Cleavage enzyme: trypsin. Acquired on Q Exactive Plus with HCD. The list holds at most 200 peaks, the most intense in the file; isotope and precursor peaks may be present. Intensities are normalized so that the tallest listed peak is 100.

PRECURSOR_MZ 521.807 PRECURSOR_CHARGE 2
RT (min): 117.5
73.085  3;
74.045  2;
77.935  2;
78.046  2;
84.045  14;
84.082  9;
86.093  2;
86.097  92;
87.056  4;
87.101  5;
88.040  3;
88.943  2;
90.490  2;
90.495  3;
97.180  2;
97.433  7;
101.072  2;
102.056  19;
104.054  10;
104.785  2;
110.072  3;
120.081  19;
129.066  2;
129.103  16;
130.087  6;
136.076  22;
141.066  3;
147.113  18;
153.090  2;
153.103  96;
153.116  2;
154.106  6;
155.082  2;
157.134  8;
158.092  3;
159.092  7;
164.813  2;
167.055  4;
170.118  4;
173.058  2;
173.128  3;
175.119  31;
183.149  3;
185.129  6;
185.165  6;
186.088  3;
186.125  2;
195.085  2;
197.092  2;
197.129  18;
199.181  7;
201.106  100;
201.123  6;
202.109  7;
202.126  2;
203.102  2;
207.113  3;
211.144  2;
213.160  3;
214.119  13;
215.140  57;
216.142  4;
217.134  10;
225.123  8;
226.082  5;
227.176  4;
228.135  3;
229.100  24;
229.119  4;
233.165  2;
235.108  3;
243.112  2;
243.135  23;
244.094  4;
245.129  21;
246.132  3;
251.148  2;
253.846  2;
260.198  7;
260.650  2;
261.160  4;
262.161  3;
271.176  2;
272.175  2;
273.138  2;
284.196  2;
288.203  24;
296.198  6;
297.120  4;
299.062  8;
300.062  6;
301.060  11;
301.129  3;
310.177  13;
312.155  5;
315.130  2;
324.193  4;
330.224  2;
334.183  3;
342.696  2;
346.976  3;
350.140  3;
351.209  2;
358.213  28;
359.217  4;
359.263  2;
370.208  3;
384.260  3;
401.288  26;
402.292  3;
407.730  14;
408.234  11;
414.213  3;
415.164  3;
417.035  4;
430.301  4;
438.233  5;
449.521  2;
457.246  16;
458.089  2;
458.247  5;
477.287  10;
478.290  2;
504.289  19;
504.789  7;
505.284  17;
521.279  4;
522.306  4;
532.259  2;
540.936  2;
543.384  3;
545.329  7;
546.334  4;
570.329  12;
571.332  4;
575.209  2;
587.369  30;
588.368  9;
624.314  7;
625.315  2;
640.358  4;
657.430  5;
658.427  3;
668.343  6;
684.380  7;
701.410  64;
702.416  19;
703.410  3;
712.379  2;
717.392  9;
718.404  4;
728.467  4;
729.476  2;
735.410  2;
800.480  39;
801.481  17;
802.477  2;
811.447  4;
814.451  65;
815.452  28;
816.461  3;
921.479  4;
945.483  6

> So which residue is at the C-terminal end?
Arginine, written R.

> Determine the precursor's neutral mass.
1041.599 Da, which is the difference m/z − 1.00728 multiplied by 2.

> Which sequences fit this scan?
  ELVNWLIR, probability 99%

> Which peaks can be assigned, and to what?
84.045	imm E-H2O
86.097	imm L/I
87.056	imm N
87.101	imm L/I isotope
102.056	a1
158.092	y1-NH3
159.092	imm W
175.119	y1
215.140	a2
216.142	a2 isotope
225.123	b2-H2O
243.135	b2
271.176	y2-NH3
288.203	y2
324.193	b3-H2O
342.696	y5-NH3++
351.209	y5++
384.260	y3-NH3
401.288	y3
402.292	y3 isotope
414.213	internal NWL
438.233	b4-H2O
587.369	y4
588.368	y4 isotope
624.314	b5-H2O
625.315	b5-H2O isotope
684.380	y5-NH3
701.410	y5
702.416	y5 isotope
800.480	y6
801.481	y6 isotope
802.477	y6 2nd isotope

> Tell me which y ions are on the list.
y1, y2, y3, y4, y5 and y6.

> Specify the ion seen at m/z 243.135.
It is b2 at m/z 243.135: the first 2 residues (EL), charge 1+.